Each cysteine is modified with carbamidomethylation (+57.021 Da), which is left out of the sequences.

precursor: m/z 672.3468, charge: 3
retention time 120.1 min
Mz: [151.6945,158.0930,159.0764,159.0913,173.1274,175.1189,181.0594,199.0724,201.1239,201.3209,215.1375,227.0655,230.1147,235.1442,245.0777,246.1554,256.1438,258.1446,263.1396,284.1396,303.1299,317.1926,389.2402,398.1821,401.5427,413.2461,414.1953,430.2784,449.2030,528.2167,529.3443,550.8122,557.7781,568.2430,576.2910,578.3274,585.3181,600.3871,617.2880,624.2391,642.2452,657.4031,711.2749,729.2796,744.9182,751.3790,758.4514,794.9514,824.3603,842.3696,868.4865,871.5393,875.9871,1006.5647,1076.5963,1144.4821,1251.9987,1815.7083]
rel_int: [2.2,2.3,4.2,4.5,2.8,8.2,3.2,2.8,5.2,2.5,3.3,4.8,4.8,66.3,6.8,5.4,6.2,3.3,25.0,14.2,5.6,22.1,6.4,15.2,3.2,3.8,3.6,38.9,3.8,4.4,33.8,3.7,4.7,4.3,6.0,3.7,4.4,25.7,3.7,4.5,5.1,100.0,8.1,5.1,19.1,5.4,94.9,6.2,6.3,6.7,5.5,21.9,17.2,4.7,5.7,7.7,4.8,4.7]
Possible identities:
1. EDPWNSISSGALTGAVLAAR (0.99)
Calculated mass: 2014.0120 Da
Precursor mass error: +3.3 ppm
Bonds covered: 14 of 19
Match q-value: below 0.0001
Neutral mass: 2014.019 Da
Identified fragments: 158.09 -> y1-17, 159.08 -> TG internal, 159.09 -> imm. W, 173.13 -> SI-28 internal, 175.12 -> y1, 201.12 -> SI internal, 215.14 -> LT internal, 227.07 -> b2-18, 230.11 -> TGA internal, 245.08 -> b2, 246.16 -> y2, 256.14 -> PW-28 internal, 284.14 -> PW internal, 303.13 -> SSGA internal, 317.19 -> y3, 398.18 -> PWN internal, 413.25 -> y4-17, 430.28 -> y4, 528.22 -> b4, 529.34 -> y5, 578.33 -> y13-18^2, 600.39 -> y6, 624.24 -> b5-18, 642.25 -> b5, 657.40 -> y7, 711.27 -> b6-18, 729.28 -> b6, 758.45 -> y8, 824.36 -> b7-18, 842.37 -> b7, 871.54 -> y9, 1144.48 -> b11

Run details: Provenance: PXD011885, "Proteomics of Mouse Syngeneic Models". The specimen is from Mus musculus. Recorded for this sample: strain: 4T1; tumor type: breast cancer; extract: membrane-enriched fraction. Protease used: trypsin. Fragmentation was carried out by HCD, with Q Exactive as the instrument.